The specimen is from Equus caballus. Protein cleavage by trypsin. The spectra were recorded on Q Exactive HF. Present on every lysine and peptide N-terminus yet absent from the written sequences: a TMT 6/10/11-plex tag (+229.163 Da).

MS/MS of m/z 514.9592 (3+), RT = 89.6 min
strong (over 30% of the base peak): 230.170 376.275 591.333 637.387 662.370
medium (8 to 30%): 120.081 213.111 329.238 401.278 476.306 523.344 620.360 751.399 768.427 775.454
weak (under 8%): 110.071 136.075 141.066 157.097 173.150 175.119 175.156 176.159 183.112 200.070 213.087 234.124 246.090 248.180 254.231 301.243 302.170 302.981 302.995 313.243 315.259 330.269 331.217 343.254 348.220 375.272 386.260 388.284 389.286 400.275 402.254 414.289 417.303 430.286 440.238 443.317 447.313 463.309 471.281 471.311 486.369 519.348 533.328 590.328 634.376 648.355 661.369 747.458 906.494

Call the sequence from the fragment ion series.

The precursor sits at m/z 514.9592 with charge 3+, so the neutral mass is 1541.856 Da.

The y-ion series, read from the C-terminus, with a start of 19.018 (water plus a proton):
y1 376.275: +357.257 = K(+229.16)
y2 523.344: +147.069 = F
y3 637.387: +114.043 = N
y4 768.427: +131.040 = M
Difference between MH+ and the last y ion: 774.44 = an open gap

Start at 1.007 (a proton) and follow the b series from the N-terminus:
b1 329.238: +328.231 = V with the terminal +229.16
b2 476.306: +147.068 = F
b3 591.333: +115.027 = D
b4 662.370: +71.037 = A
b5 775.454: +113.084 = L/I
b6 906.494: +131.040 = M
Interval from the last b ion to the full peptide (MH+ less H2O): 618.36 = an open gap

The matched sequence, VFDAIMNFK, has a theoretical mass of 1541.868 Da. The ladders do not distinguish L from I.

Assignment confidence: 0.99
Assigned peaks: {"Imm-F": 120.08, "cleaved tag": 230.17, "internal MN": 246.09, "a(1)": 301.24, "b(1)": 329.24, "y(1)": 376.28, "b(2)": 476.31, "y(2)": 523.34, "b(3)": 591.33, "y(3)-17": 620.36, "a(4)": 634.38, "y(3)": 637.39, "b(4)": 662.37, "a(5)": 747.46, "y(4)-17": 751.40, "y(4)": 768.43, "b(5)": 775.45, "b(6)": 906.49}